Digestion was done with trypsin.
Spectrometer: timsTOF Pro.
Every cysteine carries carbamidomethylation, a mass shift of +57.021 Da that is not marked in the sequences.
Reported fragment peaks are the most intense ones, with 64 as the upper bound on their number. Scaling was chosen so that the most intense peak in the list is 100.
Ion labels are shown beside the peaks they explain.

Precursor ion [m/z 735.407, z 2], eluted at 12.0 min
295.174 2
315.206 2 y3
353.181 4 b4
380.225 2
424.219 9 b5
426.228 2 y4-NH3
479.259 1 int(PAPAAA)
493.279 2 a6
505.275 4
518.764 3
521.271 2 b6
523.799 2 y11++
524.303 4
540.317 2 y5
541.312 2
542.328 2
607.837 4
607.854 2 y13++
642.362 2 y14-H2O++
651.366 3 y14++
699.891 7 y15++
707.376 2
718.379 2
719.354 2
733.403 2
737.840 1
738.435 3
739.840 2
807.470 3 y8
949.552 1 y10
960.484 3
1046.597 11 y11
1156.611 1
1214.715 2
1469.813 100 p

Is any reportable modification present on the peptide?
No, none to report.

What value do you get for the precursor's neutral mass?
Taking the proton mass 1.00728 off the m/z and then multiplying by 2 gives 1468.799 Da.

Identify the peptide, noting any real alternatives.
APSPAPAAAPVPQPAK (99%)

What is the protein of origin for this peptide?
Uncharacterized protein (Amuc_1485, B2UL34), residues 272 to 287.

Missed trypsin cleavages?
Zero.

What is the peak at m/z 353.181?
m/z 353.181 is due to b4, that is, the first 4 residues (APSP), charge 1+.

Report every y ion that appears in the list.
y3, y5, y8, y10, y11, y13, y14 and y15.